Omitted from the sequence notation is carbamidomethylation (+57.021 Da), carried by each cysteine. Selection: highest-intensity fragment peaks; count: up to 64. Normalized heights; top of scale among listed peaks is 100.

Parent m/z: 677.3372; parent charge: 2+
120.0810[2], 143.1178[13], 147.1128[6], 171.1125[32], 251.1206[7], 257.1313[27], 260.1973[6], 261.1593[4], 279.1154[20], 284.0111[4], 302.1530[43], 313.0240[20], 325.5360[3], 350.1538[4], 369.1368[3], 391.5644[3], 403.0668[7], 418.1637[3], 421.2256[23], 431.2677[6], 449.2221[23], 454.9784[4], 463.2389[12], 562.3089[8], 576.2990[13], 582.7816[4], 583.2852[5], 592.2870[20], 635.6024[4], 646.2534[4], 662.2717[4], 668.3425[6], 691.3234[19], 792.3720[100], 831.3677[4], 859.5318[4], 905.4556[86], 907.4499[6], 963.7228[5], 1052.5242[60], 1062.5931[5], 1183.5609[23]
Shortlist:
#1 VAMFLTDSNN(+0.98)IK (55%)
#2 VAMFLTDSN(+0.98)NIK (40%)
Neutral mass: 1352.660 Da
Annotated peaks (top candidate):
120.0810[2] <immonium F>, 143.1178[13] <a2>, 147.1128[6] <y1>, 171.1125[32] <b2>, 251.1206[7] <internal MF-CO>, 257.1313[27] <?>, 260.1973[6] <y2>, 261.1593[4] <internal FL>, 279.1154[20] <internal MF>, 284.0111[4] <?>, 302.1530[43] <b3>, 313.0240[20] <?>, 325.5360[3] <?>, 350.1538[4] <internal AMF>, 369.1368[3] <?>, 391.5644[3] <?>, 403.0668[7] <?>, 418.1637[3] <?>, 421.2256[23] <a4>, 431.2677[6] <?>, 449.2221[23] <b4>, 454.9784[4] <?>, 463.2389[12] <internal AMFL>, 562.3089[8] <b5>, 576.2990[13] <y5>, 582.7816[4] <?>, 583.2852[5] <y10-H2O(2+)>, 592.2870[20] <y10(2+)>, 635.6024[4] <?>, 646.2534[4] <?>, 662.2717[4] <?>, 668.3425[6] <?>, 691.3234[19] <y6>, 792.3720[100] <y7>, 831.3677[4] <?>, 859.5318[4] <?>, 905.4556[86] <y8>, 907.4499[6] <?>, 963.7228[5] <?>, 1052.5242[60] <y9>, 1062.5931[5] <?>, 1183.5609[23] <y10>

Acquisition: Organism: Homo sapiens. The protein sample was treated with trypsin for digestion. Fragmentation technique: HCD.